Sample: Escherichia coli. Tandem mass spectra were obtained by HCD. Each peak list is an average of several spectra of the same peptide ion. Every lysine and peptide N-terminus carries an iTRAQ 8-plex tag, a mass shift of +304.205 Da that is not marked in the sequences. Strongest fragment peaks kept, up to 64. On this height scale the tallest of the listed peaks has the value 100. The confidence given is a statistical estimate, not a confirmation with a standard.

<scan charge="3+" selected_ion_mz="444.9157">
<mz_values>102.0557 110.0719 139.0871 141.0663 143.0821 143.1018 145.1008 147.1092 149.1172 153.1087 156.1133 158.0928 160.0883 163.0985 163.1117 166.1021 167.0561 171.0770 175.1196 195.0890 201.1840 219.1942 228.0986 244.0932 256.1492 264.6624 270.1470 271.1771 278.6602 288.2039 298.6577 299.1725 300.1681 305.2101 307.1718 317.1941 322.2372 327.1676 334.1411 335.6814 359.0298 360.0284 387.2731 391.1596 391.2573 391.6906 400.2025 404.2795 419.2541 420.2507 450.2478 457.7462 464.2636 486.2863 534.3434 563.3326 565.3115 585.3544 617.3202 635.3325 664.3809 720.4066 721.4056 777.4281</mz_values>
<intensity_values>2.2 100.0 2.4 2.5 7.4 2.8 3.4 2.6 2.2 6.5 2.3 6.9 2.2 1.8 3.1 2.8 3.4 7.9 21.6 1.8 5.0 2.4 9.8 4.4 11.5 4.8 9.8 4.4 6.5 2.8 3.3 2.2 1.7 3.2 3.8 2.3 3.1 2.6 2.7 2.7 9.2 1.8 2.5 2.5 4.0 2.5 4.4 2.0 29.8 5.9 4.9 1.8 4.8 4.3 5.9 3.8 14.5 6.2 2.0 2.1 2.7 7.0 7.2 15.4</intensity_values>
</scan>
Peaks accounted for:
immonium E 102.0557
immonium H 110.0719
y1-NH3 158.0928
y1 175.1196
internal HG 195.0890
internal GGE 244.0932
b2-NH3(2+) 270.1470
y2-NH3 271.1771
b2(2+) 278.6602
y2 288.2039
b3-NH3(2+) 298.6577
cleaved tag 305.2101
b3(2+) 307.1718
b4-NH3(2+) 327.1676
internal GEF 334.1411
b4(2+) 335.6814
y3 387.2731
internal GGEF 391.1596
a1 391.2573
b5-NH3(2+) 391.6906
b5(2+) 400.2025
b1 419.2541
b1 13C 420.2507
y8(2+) 457.7462
y4 534.3434
y6 720.4066
y7 777.4281
Sequences that fit:
1) NHGGEFVLR - firm
Modified residues: only the fixed ones; Elemental formula: C52[13C]7H93N18[15N]O16; Theoretical neutral mass: 1331.7253 Da; Matched intensity: 62%; Protein's organism: Escherichia coli